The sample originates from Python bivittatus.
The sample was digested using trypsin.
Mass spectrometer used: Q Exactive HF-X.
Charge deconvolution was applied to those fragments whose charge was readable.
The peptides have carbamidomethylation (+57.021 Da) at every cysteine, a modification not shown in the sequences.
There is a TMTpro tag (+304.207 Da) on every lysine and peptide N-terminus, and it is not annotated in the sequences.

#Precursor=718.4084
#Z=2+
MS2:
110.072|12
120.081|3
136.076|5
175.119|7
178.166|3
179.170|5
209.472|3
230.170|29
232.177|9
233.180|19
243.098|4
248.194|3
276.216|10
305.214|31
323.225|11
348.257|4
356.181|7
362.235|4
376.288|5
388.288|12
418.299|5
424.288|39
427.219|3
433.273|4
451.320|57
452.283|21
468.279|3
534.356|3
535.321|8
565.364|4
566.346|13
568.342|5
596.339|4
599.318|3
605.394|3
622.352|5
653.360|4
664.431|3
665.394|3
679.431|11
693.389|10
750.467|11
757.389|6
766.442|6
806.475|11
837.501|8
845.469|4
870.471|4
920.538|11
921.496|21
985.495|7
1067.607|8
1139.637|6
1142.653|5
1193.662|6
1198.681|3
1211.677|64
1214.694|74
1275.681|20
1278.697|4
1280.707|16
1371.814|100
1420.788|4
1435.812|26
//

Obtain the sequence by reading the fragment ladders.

Precursor m/z 718.4084, charge 2+, neutral mass 1434.802 Da.

y ladder as read from the C-terminus, with water plus a proton (19.018) as the base:
y1 451.320: +432.302 = K(+304.21)
y2 566.346: +115.026 = D
y3 679.431: +113.085 = L/I
y4 750.467: +71.036 = A
y5 837.501: +87.034 = S
From the final y ion to the full peptide (MH+): 598.31 = a gap that may be F + M(+15.99), or M + Y, after taking off the terminal +304.21 (this step gives no order)

b fragments, read from the N-terminus, starting with one proton (1.007):
b1 452.283: +451.276 = F with the terminal +304.21
b2 599.318: +147.035 = M(+15.99)
b4 757.389: +158.071 = a gap that may be A + S, or G + T (this step gives no order)
b5 870.471: +113.082 = L/I
b6 985.495: +115.024 = D
From the last b ion to the whole peptide (MH+, less water): 432.30 = K(+304.21)

We match the spectrum to FM[+15.9949]SALDK, calculated mass 1434.804 Da. The mass differences alone cannot distinguish L from I.

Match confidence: 99%
Identified fragments: 120.08 (F immonium), 305.21 (intact tag), 424.29 (a1), 451.32 (y1), 452.28 (b1), 535.32 (b2-CH4SO), 566.35 (y2), 599.32 (b2), 622.35 (b3-CH4SO), 679.43 (y3), 693.39 (b4-CH4SO), 750.47 (y4), 757.39 (b4), 806.48 (b5-CH4SO), 837.50 (y5), 870.47 (b5), 920.54 (y6-CH4SO), 921.50 (b6-CH4SO), 985.50 (b6), 1435.81 (p)